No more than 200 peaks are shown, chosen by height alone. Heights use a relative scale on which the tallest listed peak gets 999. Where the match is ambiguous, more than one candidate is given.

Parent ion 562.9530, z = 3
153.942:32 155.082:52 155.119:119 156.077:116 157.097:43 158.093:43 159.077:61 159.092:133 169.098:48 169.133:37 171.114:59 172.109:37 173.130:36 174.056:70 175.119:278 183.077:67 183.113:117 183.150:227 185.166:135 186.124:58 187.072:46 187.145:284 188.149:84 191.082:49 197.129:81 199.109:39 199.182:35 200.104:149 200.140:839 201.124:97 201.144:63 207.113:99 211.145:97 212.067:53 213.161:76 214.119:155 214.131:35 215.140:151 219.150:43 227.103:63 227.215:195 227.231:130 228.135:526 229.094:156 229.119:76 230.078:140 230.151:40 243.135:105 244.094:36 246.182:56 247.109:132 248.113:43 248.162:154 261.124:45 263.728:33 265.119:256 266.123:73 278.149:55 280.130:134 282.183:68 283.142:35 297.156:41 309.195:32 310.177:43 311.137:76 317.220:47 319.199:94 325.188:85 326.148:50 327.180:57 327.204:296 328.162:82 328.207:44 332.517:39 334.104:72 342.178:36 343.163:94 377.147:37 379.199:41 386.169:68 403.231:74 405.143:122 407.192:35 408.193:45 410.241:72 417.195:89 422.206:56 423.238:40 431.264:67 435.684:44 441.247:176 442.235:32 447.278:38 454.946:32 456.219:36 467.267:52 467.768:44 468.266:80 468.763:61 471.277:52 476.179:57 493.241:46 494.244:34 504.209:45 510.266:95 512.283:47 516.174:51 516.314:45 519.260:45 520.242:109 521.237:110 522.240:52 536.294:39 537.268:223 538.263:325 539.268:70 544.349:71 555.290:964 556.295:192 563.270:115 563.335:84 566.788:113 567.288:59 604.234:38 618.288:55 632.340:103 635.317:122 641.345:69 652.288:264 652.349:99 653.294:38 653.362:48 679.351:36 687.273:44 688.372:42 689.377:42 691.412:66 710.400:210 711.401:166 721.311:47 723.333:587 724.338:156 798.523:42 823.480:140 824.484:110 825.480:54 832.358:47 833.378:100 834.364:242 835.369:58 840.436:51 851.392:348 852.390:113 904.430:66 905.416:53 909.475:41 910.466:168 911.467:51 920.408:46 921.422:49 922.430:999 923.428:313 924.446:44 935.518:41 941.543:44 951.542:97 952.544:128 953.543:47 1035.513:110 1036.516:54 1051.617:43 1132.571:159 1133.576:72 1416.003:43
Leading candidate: NLVNNPLAQADW(diox)ATK
ID confidence: highly likely
Modifications: dioxidation on W12
Chemical formula: C73H115N21O25
Monoisotopic mass: 1685.8373 Da
Mass error: -0.1 ppm
Explained intensity: 54%
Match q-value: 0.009
From protein: Myosin-9 isoform X1 (myh9b, A0AC58J082)
Residues: 13-27
Peak labels:
  159.077 AD-CO internal
  159.092 Imm-W
  172.109 AQ-CO internal
  183.150 PL-CO internal
  185.166 LV-CO internal
  186.124 VN-CO internal
  187.072 AD internal
  200.104 AQ internal
  200.140 a2
  201.144 a2 M+1
  211.145 PL internal
  213.161 LV internal
  214.119 VN internal
  228.135 b2
  229.094 NN internal
  230.151 y2-H2O
  248.162 y2
  282.183 PLA internal
  309.195 b3-H2O
  310.177 b3-NH3
  319.199 y3
  325.188 NPL internal
  326.148 NNP internal
  327.204 b3
  328.162 VNN internal
  328.207 b3 M+1
  334.104 DW(diox) internal
  386.169 AQAD internal
  405.143 ADW(diox) internal
  410.241 PLAQ internal
  417.195 y7-H2O 2+
  423.238 b4-H2O
  441.247 b4
  476.179 ADW(diox)A internal
  519.260 y4-H2O
  520.242 y4-NH3
  537.268 y4
  538.263 b5-NH3
  539.268 b5-NH3 M+1
  555.290 b5
  556.295 b5 M+1
  566.788 y10 2+
  567.288 y10 2+ M+1
  635.317 b6-NH3
  652.349 b6
  723.333 y6
  724.338 y6 M+1
  833.378 y7-H2O
  834.364 y7-NH3
  835.369 y7-NH3 M+1
  851.392 y7
  852.390 y7 M+1
  922.430 y8
  923.428 y8 M+1
  1035.513 y9
  1036.516 y9 M+1
  1132.571 y10
  1133.576 y10 M+1

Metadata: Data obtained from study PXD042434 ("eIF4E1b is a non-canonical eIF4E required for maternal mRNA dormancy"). Species of origin: Danio rerio. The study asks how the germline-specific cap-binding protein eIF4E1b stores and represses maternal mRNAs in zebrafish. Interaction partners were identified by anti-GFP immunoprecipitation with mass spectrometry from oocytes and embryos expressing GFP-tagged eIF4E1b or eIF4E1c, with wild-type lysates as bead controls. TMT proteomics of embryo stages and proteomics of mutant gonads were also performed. The protease used was trypsin. The experiment used HCD for fragmentation.